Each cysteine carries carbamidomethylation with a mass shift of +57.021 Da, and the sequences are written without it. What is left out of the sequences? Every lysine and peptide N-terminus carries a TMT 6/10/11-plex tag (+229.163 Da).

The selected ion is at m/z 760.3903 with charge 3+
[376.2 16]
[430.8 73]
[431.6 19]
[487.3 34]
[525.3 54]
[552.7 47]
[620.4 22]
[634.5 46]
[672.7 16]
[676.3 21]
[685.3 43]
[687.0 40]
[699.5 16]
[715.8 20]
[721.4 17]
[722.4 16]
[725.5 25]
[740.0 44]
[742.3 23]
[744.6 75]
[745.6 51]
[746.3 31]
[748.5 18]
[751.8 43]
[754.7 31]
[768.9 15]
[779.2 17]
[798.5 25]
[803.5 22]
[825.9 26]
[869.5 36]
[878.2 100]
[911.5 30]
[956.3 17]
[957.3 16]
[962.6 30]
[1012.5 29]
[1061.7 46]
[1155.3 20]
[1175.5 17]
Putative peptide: KGTDIMYTGTLDCW[+3.9949]R (0.90)
PTMs: oxidation to kynurenine on W14 | Chemical formula: C93[13C]8H161N23[15N]2O30S2 | Intensity explained: 37% | Cleavages seen: 6 of 14 | Protein match: ADP/ATP translocase 2 (SLC25A5, P05141) | Location: 245-259 | Taxon: Homo sapiens
Matched peaks:
mz,ion
525.3,y3
911.5,y7
1012.5,y8
1175.5,y9
430.8,b4(2+)
487.3,b5(2+)
634.5,b7(2+)
685.3,b8(2+)
878.2,b12(2+)
676.3,b8-H2O(2+) or b8-NH3(2+)
754.7,prec-H2O(3+)

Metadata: Sample species: Homo sapiens. Sample conditions: fraction: 17. Proteolysis was carried out with trypsin. The instrument in this experiment was Orbitrap Fusion Lumos; ions were fragmented by CID. Expect fragment mass errors of up to 0.5 m/z.